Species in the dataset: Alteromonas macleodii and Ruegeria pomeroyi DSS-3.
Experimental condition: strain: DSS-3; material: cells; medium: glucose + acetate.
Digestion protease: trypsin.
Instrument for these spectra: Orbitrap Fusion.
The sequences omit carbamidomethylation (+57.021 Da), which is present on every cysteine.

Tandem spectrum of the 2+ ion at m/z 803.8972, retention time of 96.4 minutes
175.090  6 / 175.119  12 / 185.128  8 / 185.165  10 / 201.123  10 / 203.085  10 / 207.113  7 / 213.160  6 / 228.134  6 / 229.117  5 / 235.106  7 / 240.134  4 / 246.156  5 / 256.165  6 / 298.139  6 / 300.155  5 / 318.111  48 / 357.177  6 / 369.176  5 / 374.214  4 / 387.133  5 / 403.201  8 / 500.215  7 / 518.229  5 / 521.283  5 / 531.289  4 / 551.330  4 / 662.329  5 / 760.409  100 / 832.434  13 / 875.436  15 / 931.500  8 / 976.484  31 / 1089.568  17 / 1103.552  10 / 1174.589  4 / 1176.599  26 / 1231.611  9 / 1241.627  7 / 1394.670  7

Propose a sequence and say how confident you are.
MADLSLTDPAAFQAR
P(correct): 99%

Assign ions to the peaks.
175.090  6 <a2> / 175.119  12 <y1> / 185.128  8 <n/a> / 185.165  10 <n/a> / 201.123  10 <internal LS> / 203.085  10 <b2> / 207.113  7 <n/a> / 213.160  6 <n/a> / 228.134  6 <n/a> / 229.117  5 <internal DL> / 235.106  7 <n/a> / 240.134  4 <internal PAA> / 246.156  5 <y2> / 256.165  6 <n/a> / 298.139  6 <n/a> / 300.155  5 <internal ADL> / 318.111  48 <b3> / 357.177  6 <n/a> / 369.176  5 <n/a> / 374.214  4 <y3> / 387.133  5 <n/a> / 403.201  8 <n/a> / 500.215  7 <b5-H2O> / 518.229  5 <b5> / 521.283  5 <y4> / 531.289  4 <n/a> / 551.330  4 <n/a> / 662.329  5 <n/a> / 760.409  100 <y7> / 832.434  13 <n/a> / 875.436  15 <y8> / 931.500  8 <n/a> / 976.484  31 <y9> / 1089.568  17 <y10> / 1103.552  10 <n/a> / 1174.589  4 <n/a> / 1176.599  26 <y11> / 1231.611  9 <n/a> / 1241.627  7 <n/a> / 1394.670  7 <n/a>
Further peaks fit a co-eluting peptide: LVYGAGDVGLMGEVAR (2+, m/z 803.91): 213.160 = b2 | 531.289 = y5 | 662.329 = y6 | 832.434 = y8 | 931.500 = y9 | 1103.552 = y11 | 1174.589 = y12 | 1231.611 = y13 | 1394.670 = y14